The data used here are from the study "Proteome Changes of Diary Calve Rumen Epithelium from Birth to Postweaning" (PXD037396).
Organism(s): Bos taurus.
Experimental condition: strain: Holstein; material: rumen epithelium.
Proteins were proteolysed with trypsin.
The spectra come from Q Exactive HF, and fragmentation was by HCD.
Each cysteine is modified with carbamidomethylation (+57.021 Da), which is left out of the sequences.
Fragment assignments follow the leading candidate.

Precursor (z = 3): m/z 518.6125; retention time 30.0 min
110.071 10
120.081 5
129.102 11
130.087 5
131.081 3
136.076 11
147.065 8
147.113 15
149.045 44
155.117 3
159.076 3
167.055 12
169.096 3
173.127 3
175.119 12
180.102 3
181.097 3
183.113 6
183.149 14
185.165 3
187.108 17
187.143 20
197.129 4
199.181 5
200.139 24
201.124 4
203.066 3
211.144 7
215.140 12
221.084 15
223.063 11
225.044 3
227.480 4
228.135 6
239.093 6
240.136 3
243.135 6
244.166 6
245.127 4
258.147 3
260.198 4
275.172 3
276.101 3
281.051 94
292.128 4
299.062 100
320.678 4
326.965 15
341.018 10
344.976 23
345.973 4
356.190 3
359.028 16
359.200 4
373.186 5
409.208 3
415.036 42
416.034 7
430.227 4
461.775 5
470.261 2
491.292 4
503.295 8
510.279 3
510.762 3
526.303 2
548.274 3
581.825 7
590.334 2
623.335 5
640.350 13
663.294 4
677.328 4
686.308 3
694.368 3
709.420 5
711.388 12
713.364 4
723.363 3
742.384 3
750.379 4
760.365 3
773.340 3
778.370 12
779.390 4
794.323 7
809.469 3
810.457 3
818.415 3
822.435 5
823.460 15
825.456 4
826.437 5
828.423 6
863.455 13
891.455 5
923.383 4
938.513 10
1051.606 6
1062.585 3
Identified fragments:
| m/z | ion |
|---|---|
| 175.119 | y(1) +R |
| 503.295 | y(4) +NTL |
| 640.350 | y(5) +H |
| 320.678 | y(5)²⁺ |
| 711.388 | y(6) +A |
| 938.513 | y(8) +NL |
| 1051.606 | y(9) +L |
| 526.303 | y(9)²⁺ |
| 590.334 | y(10)²⁺ +Q |
| 228.135 | b(2) +NL |
| 623.335 | y(5)-NH3 |
| 694.368 | y(6)-NH3 |
| 581.825 | y(10)-NH3²⁺ |
| 200.139 | a(2) |
| 110.071 | Imm-H |
Suggested sequence: NLM(ox)QLNLAHNTLR - 90%
Monoisotopic mass: 1552.8144 Da; Precursor mass error: +0.8 ppm; Explained intensity: 14%; Bond coverage: 8 of 12; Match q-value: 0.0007; Species: Bos taurus; Residues the ladder does not order: N1-L2, N6-L7, N10-L12